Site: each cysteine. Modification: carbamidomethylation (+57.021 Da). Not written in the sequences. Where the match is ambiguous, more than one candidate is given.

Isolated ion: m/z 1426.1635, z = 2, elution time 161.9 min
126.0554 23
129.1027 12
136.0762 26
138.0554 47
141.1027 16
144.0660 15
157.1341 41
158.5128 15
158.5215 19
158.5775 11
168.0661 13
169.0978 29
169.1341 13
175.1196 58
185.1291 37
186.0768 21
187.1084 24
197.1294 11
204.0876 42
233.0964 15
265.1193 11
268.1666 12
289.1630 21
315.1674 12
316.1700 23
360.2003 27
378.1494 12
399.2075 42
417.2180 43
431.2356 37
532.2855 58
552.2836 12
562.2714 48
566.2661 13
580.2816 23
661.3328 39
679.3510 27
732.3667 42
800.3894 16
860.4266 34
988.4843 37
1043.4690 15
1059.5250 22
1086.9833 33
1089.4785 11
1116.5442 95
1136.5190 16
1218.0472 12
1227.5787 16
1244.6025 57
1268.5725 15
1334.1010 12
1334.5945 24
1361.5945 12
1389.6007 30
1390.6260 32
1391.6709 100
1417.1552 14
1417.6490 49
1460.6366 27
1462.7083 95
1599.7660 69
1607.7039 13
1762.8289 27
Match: AIMTYVSCYYHAFQGAQQAETAANR (confident, 99%)
Chemical formula: C124H183N35O39S2
Calculated monoisotopic mass: 2850.2854 Da
Matched intensity: 83%
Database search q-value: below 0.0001
Neutral mass: 2850.312 Da
Annotation: 175.1196 -> y1+, 289.1630 -> y2+, 360.2003 -> y3+, 431.2356 -> y4+, 532.2855 -> y5+, 661.3328 -> y6+, 732.3667 -> y7+, 860.4266 -> y8+, 988.4843 -> y9+, 1059.5250 -> y10+, 1116.5442 -> y11+, 1244.6025 -> y12+, 1391.6709 -> y13+, 1462.7083 -> y14+, 1599.7660 -> y15+, 800.3894 -> y15++, 1762.8289 -> y16+, 1043.4690 -> y18++, 1086.9833 -> y19++, 1136.5190 -> y20++, 1218.0472 -> y21++, 1268.5725 -> y22++, 1334.1010 -> y23++, 1390.6260 -> y24++, 185.1291 -> b2+, 316.1700 -> b3+, 417.2180 -> b4+, 580.2816 -> b5+, 679.3510 -> b6+, 1089.4785 -> b9+, 1389.6007 -> b11+, 1460.6366 -> b12+, 1607.7039 -> b13+, 1227.5787 -> y12-NH3+, 399.2075 -> b4-H2O+, 562.2714 -> b5-H2O+, 157.1341 -> a2+, 552.2836 -> a5+, 1417.1552 -> parent-H2O++, 1417.6490 -> parent-NH3++, 169.0978 -> int VS-H2O, 187.1084 -> int VS, 233.0964 -> int MT, 265.1193 -> int TY, 136.0762 -> imm(Y), 1334.5945 -> y23++ 13C

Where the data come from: Organism(s): Bombyx mori. Conditions of this sample: extract: HILIC glycopeptide enrichment, trypsin in-solution digest. Digested with trypsin. Spectra were recorded on Q Exactive HF using HCD fragmentation.